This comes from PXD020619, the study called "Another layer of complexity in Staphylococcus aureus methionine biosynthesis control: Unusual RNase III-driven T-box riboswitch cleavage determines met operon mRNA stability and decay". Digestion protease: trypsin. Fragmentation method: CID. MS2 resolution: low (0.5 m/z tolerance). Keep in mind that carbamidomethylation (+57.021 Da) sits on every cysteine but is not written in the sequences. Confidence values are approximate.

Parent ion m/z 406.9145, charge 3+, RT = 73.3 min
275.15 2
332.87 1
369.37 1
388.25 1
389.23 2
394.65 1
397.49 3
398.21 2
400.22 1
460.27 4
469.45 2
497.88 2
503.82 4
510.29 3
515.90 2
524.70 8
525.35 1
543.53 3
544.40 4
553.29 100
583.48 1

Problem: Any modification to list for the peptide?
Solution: Yes, as follows: a heavy SILAC label on K6 and a heavy SILAC label on K11.

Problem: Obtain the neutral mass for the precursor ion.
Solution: 1217.722 Da, which is the difference m/z − 1.00728 multiplied by 3.

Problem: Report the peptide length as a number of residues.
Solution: The peptide is 11 residues long.

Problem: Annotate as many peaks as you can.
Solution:
y10++	553.29
y9++	524.70
y8++	460.27
y10-H2O++	544.40
y9-H2O++	515.90

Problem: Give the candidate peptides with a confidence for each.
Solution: IGESIK(+8)DVLTK(+8)
Chance of being right: 99%

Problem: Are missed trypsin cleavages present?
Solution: None.

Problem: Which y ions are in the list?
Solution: y8, y9 and y10.